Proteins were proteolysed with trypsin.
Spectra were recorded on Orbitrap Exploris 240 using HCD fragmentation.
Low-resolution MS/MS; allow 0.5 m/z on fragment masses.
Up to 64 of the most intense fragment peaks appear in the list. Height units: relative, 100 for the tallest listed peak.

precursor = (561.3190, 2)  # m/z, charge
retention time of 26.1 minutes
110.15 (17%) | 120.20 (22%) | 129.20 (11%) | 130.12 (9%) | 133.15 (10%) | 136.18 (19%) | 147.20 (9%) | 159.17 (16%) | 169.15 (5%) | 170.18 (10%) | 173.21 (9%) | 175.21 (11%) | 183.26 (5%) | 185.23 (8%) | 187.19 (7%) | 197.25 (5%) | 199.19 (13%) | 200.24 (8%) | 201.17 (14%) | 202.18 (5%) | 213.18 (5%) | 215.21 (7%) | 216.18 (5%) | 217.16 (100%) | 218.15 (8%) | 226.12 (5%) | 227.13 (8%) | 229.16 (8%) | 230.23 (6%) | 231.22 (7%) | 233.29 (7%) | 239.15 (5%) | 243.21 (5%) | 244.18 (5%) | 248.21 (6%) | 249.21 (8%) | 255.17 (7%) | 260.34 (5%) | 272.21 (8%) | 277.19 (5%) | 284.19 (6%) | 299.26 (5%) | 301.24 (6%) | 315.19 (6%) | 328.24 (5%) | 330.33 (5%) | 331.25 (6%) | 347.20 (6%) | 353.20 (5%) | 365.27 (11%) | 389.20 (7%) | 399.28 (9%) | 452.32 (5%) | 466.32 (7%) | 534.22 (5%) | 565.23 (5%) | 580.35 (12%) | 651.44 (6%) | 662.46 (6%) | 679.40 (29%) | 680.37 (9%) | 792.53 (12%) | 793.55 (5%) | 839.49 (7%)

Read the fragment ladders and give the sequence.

Precursor neutral mass is 1120.623 Da (m/z 561.3190, charge state 2+).

y ladder from the C-terminus, baseline water + proton = 19.018:
y1 120.20: +101.18 = T
y2 217.16: +96.96 = P
y3 330.33: +113.17 = L/I
Remainder from the last y ion to MH+: 791.30 = an unread stretch

The b ions, taken from the N-terminus, build up from a proton (1.007):
b? 365.27: +364.26 = an unread stretch
b? 466.32: +101.05 = T
b? 580.35: +114.03 = N
b? 679.40: +99.05 = V
b? 792.53: +113.13 = L/I
Whole peptide (MH+, less water) minus the last b ion: 311.09 = an unread stretch

From these steps alone: <364.26>TNVLLPT. Leu and Ile weigh the same, so both are written L.

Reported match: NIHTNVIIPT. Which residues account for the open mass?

NIH weighs 364.186, for the gap of 364.26.
The peptide's calculated mass is 1120.624 Da.

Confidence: 0.99
Peak assignments: Imm-H = 110.15 | y(1)+ = 120.20 | y(2)-H2O+ = 199.19 | y(2)+ = 217.16 | y(3)+ = 330.33 | b(3)-H2O+ = 347.20 | b(3)+ = 365.27 | b(4)+ = 466.32 | b(5)+ = 580.35 | a(6)+ = 651.44 | b(6)-NH3+ = 662.46 | b(6)+ = 679.40 | b(6)+ iso1 = 680.37 | b(7)+ = 792.53 | b(7)+ iso1 = 793.55